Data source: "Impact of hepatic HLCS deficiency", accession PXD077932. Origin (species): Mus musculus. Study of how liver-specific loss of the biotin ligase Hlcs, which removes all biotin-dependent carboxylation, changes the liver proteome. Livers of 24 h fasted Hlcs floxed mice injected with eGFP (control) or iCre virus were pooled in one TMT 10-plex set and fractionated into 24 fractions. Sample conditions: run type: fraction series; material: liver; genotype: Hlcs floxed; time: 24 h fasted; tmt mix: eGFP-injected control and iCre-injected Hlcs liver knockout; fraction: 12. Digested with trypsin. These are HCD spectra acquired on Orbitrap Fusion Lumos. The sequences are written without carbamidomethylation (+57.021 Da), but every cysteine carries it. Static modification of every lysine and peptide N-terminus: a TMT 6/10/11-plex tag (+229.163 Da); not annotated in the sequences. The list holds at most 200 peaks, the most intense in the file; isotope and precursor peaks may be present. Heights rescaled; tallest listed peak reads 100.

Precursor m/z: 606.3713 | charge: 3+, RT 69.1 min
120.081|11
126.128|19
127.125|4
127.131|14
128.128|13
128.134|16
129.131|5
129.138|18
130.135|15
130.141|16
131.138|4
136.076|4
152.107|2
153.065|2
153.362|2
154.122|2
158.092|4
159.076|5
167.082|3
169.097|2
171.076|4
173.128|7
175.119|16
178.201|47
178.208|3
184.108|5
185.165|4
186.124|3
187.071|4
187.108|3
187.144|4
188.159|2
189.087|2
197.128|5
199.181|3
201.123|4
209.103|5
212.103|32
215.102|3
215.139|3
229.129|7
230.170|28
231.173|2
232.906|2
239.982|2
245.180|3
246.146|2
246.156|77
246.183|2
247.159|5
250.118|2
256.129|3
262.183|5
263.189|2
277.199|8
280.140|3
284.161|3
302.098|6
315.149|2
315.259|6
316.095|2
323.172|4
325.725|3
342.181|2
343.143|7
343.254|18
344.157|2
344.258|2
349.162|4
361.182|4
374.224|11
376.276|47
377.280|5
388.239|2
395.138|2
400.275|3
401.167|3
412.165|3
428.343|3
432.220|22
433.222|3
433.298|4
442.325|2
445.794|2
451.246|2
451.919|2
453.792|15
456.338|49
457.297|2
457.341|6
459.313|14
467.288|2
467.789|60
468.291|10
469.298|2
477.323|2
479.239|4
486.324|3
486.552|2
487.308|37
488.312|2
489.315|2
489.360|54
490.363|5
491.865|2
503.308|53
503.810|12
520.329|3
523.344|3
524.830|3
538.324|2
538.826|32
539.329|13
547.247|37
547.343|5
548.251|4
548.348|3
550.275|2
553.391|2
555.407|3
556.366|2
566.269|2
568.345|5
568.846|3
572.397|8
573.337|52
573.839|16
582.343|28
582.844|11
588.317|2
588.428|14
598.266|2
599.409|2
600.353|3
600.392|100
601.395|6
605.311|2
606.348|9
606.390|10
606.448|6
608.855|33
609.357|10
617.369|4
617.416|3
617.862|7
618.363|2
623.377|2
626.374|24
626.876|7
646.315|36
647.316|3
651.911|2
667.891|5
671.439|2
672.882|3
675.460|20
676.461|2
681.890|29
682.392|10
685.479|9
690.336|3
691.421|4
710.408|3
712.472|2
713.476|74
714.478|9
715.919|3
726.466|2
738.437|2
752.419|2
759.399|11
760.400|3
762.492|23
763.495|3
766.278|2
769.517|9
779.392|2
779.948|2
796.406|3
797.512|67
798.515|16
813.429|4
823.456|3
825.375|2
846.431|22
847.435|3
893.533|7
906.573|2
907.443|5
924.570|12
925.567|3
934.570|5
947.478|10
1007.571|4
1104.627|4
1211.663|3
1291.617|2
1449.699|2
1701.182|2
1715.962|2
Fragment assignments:
376.276  y1 +K
489.360  y2 +L
245.180  y2++
588.428  y3 +V
675.460  y4 +S
762.492  y5 +S
893.533  y6 +M
1007.571  y7 +N
1104.627  y8 +P
374.224  b2 +GS
487.308  b3 +I
600.392  b4 +L
713.476  b5 +I
924.570  b7 +PN
600.353  y9-H2O++
1211.663  b10-H2O
459.313  a3
572.397  a4
685.479  a5
343.143  int(PNM)
230.170  cleaved tag
126.128  reporter ion
127.125  reporter ion
127.131  reporter ion
128.128  reporter ion
128.134  reporter ion
129.131  reporter ion
129.138  reporter ion
130.135  reporter ion
130.141  reporter ion
131.138  reporter ion
231.173  cleaved tag 13C
377.280  y1 13C
488.312  b3 13C
490.363  y2 13C
601.395  b4 13C
676.461  y4 13C
714.478  b5 13C
763.495  y5 13C
925.567  b7 13C
Hits:
* GSILIPNMSSVLK, probability 99%
Mass error: +1.3 ppm; Explained intensity: 33%; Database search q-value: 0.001; From protein: Cytochrome P450 2D10 (Cyp2d10, P24456); Position in protein: 395-407; Species: Mus musculus; Precursor neutral mass: 1816.092 Da
Likely also present: LIPPFHAASAQLTSLVDADAR, charge 4, m/z 606.34; its peaks: y1 175.119, y2 246.156, y3 361.182, y4 432.220, b2 456.338, y5 547.247, b3 553.391, y6 646.315, y7 759.399, b5 797.512, y8 846.431, b6 934.570, y9 947.478